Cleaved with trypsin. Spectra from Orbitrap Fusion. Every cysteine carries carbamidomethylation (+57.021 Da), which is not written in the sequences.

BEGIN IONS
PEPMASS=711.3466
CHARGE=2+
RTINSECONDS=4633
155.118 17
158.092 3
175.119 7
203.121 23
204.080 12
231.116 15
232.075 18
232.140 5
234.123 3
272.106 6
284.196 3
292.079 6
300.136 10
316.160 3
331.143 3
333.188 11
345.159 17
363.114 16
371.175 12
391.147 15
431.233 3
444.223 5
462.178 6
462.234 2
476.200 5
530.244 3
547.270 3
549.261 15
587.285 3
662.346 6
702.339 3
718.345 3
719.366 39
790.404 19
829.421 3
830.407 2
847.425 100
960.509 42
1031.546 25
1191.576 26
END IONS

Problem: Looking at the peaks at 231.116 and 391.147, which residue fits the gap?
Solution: Peak-to-peak difference 160.031; matches cysteine (C) with carbamidomethylation, residue mass 160.031.

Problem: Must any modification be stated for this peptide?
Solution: No, there is none to report.

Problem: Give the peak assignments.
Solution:
y(1)-NH3 158.09
y(1) 175.12
a(2) 203.12
int(CA-CO) 204.08
b(2) 231.12
int(CA) 232.08
y(2) 232.14
int(MC) 292.08
y(3)-NH3 316.16
y(3) 333.19
int(CAL) 345.16
int(MCA) 363.11
b(3) 391.15
y(4)-H2O 444.22
b(4) 462.18
y(4) 462.23
int(MCAL) 476.20
y(5) 549.26
y(12)-H2O²⁺ 587.29
y(6) 662.35
parent-H2O²⁺ 702.34
y(7) 719.37
y(8) 790.40
y(9)-H2O 829.42
y(9) 847.43
y(10) 960.51
y(11) 1031.55
y(12) 1191.58

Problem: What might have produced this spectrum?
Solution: VMCALGAGLSETGR - 99%

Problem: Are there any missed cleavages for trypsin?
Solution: No.